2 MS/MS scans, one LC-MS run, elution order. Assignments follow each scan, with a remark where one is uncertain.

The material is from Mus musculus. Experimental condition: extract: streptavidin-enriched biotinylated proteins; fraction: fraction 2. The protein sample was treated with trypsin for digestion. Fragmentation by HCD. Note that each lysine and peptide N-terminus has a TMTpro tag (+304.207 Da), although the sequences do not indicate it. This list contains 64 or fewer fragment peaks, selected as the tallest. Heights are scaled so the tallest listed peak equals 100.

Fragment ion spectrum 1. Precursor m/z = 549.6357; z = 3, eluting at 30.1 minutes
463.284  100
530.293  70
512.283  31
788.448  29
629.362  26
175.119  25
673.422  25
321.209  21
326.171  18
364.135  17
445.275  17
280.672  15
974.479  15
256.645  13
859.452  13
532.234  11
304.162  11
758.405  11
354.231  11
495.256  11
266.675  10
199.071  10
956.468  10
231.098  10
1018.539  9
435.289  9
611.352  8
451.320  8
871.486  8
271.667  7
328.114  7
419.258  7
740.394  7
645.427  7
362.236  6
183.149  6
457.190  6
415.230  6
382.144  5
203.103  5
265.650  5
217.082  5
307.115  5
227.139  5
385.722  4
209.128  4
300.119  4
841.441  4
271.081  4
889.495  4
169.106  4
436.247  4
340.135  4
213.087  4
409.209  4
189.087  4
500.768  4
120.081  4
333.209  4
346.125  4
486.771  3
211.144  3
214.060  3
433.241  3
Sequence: GTPLDTEVP[Oxidation]LER
Estimated confidence: 60%
Fragment assignments:
175.119,y1
304.162,y2
209.128,y3^2+
530.293,y4
265.650,y4^2+
629.362,y5
758.405,y6
859.452,y7
974.479,y8
362.236,b1
463.284,b2
673.422,b4
788.448,b5
889.495,b6
1018.539,b7
512.283,y4-H2O
256.645,y4-H2O^2+
611.352,y5-H2O
740.394,y6-H2O
841.441,y7-H2O
956.468,y8-H2O
445.275,b2-H2O
871.486,b6-H2O
435.289,a2
645.427,a4
183.149,internal PL-CO
189.087,internal DT-CO
199.071,internal DT-H2O
203.103,internal TE-CO
211.144,internal PL
213.087,internal TE-H2O
217.082,internal DT
227.139,internal P[Oxidation]L
231.098,internal TE
326.171,internal PLD
328.114,internal DTE-H2O
346.125,internal DTE

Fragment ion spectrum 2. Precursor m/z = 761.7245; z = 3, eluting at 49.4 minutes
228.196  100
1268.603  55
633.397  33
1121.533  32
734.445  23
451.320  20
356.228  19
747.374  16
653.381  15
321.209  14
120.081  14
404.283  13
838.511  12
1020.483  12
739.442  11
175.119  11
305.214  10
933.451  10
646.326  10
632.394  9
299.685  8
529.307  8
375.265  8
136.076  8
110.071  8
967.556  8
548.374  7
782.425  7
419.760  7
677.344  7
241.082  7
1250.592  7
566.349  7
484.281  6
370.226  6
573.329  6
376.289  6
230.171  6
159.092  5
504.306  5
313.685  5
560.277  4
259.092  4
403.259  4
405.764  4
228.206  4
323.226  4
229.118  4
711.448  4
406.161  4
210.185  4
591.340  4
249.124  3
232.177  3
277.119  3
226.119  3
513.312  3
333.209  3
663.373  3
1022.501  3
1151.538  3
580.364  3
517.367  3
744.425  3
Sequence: HAP[Oxidation]LVEFEEEESDK
Estimated confidence: 45%
Alternatives: H[Oxidation]APLVEFEEEESDK 30%
Too few site-determining ions to place the modification firmly.
Fragment assignments (first sequence):
451.320,y1
566.349,y2
653.381,y3
782.425,y4
513.312,b2
313.685,b3^2+
739.442,b4
370.226,b4^2+
838.511,b5
419.760,b5^2+
967.556,b6
484.281,b6^2+
1022.501,y6-H2O
1151.538,y7-H2O
711.448,a4
406.161,internal EFE
110.071,imm. H
120.081,imm. F
305.214,intact tag